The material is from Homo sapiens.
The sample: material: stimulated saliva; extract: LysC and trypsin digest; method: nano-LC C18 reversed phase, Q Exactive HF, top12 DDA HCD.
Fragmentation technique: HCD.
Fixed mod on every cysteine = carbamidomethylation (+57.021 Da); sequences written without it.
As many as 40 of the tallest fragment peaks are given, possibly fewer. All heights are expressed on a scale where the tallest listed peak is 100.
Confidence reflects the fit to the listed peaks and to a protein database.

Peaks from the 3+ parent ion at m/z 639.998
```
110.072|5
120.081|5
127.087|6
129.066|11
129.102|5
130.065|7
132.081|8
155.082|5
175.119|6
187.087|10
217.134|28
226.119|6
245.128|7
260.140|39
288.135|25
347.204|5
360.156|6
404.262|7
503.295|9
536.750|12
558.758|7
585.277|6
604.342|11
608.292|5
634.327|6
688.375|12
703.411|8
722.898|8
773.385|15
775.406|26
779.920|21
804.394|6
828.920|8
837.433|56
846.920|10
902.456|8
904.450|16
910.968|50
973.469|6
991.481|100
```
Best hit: PFDNSSRPSQVVAETRK
Confidence: 99%
PTMs: none; Explained intensity: 41%; Protein match: Elongation factor 2 (EEF2, P13639); Location: 824-840; Measured neutral mass: 1916.972 Da; Residues the ladder does not order: S5-Q10, A13-E14, T15-K17
Fragment assignments:
- y3, 404.26
- y5, 604.34
- y6, 703.41
- y13²⁺, 722.90
- y14²⁺, 779.92
- y15²⁺, 837.43
- y16²⁺, 910.97
- b2, 245.13
- b3, 360.16
- b10²⁺, 558.76
- b11²⁺, 608.29
- y1-H2O, 129.10
- y15-NH3²⁺, 828.92
- y16-NH3²⁺, 902.46
- a2, 217.13
- precursor-NH3³⁺, 634.33
- imm. F, 120.08
Likely also present: TWSESGQGVTAR, 2+, precursor 639.81. Ions: y1 175.12, b2 288.14, y3 347.20, y5 503.30, y7 688.38, y8 775.41, y9 904.45, y10 991.48